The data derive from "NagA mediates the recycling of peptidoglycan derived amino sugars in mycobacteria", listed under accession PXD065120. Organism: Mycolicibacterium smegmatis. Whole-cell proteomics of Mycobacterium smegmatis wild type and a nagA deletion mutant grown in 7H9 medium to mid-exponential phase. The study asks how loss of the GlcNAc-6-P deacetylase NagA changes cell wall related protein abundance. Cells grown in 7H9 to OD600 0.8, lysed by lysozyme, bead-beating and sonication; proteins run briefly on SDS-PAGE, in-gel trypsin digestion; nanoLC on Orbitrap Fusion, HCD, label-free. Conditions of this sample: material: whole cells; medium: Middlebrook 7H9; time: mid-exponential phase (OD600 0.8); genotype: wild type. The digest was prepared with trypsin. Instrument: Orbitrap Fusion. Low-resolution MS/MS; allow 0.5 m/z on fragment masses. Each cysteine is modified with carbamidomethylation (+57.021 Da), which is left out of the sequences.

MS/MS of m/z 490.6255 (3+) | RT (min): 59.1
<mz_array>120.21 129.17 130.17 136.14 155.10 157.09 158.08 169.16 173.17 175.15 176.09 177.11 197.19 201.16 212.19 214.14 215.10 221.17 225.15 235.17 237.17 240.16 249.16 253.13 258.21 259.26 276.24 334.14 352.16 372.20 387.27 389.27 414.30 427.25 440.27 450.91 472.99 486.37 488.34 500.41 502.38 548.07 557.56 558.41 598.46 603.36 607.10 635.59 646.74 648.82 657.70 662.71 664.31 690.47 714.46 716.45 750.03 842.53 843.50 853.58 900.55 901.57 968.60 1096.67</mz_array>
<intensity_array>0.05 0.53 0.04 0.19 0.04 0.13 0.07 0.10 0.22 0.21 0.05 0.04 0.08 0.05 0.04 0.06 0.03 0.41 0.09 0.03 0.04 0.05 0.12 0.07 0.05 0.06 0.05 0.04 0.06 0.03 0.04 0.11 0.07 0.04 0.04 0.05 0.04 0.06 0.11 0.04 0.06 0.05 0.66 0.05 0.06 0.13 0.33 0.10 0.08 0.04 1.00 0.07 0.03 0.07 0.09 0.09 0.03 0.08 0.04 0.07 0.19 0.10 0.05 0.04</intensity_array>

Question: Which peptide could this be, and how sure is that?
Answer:
1) GVTVGRPMGLLLTR: 99%

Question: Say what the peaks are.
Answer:
y1 +R 175.15
y2 +T 276.24
y3 +L 389.27
y4 +L 502.38
y8 900.55
y8++ 450.91
y10++ +GR 557.56
y11++ +V 607.10
y12++ +T 657.70
b2 +GV 157.09
b5 +TVG 414.30
b7++ +RP 334.14
b10 +MGL 968.60
y10-NH3 1096.67
b3-H2O 240.16
a2 129.17
y8 M+1 901.57